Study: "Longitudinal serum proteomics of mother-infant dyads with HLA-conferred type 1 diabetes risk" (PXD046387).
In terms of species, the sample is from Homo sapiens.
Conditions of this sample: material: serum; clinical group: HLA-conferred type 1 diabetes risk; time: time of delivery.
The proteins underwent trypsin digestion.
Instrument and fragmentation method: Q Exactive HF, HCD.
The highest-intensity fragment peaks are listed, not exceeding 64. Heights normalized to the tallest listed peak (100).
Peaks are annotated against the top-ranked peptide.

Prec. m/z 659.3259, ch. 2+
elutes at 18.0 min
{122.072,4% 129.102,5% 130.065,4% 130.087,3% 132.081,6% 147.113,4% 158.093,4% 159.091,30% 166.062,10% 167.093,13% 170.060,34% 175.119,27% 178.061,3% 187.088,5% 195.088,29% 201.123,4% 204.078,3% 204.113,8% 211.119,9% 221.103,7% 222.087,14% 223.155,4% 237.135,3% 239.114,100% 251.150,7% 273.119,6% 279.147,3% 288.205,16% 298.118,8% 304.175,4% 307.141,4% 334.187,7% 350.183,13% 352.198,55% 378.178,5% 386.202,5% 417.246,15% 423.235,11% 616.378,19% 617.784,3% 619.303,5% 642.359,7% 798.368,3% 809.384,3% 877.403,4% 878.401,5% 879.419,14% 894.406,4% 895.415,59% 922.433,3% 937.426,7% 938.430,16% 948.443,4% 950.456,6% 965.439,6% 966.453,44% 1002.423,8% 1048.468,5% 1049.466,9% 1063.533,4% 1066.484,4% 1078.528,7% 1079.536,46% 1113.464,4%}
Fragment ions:
175.119 → y(1)
288.205 → y(2)
417.246 → y(3)
619.303 → y(5)
895.415 → y(7)
966.453 → y(8)
1079.536 → y(9)
239.114 → b(2)
352.198 → b(3)
423.235 → b(4)
158.093 → y(1)-NH3
877.403 → y(7)-H2O
948.443 → y(8)-H2O
221.103 → b(2)-H2O
334.187 → b(3)-H2O
211.119 → a(2)
223.155 → internal-HL-CO
251.150 → internal-HL
Match: THLAP(ox)YSDELR
Estimated probability: 65%
Alternative assignments: none found
Observed mass: 1316.637 Da